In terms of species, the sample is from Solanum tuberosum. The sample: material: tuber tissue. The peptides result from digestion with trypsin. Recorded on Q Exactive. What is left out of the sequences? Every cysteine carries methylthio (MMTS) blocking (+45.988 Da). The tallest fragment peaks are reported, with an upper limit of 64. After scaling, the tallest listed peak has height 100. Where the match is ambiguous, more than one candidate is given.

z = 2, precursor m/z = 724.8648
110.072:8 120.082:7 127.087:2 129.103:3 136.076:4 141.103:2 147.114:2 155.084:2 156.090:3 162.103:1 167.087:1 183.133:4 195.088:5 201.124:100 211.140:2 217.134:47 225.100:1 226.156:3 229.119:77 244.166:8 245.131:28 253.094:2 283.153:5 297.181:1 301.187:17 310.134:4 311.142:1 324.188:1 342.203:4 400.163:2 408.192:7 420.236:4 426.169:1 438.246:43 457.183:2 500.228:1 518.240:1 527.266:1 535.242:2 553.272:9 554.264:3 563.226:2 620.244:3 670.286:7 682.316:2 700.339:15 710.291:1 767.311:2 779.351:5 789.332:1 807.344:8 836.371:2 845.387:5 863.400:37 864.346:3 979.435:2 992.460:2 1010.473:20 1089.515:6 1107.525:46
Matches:
- DIIPFYFDHGPK	99%
Modified residues: none; Theoretical neutral mass: 1447.7136 Da; Mass error: +1.0 ppm; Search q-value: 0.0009; Observed mass: 1447.715 Da
Peak assignments: 110.072 (imm(H)), 120.082 (imm(F)), 129.103 (y1-H2O), 136.076 (imm(Y)), 147.114 (y1), 195.088 (HG internal), 201.124 (a2), 217.134 (PF-CO internal), 225.100 (DH-CO internal), 226.156 (y2-H2O), 229.119 (b2), 244.166 (y2), 245.131 (PF internal), 253.094 (DH internal), 301.187 (y3), 324.188 (b3-H2O), 342.203 (b3), 400.163 (FDH internal), 408.192 (PFY internal), 420.236 (y4-H2O), 426.169 (YFD internal), 438.246 (y4), 457.183 (FDHG internal), 553.272 (y5), 554.264 (y9(2+)), 563.226 (YFDH internal), 670.286 (PFYFD internal), 700.339 (y6), 807.344 (PFYFDH internal), 845.387 (y7-H2O), 863.400 (y7), 992.460 (y8-H2O), 1010.473 (y8), 1089.515 (y9-H2O), 1107.525 (y9)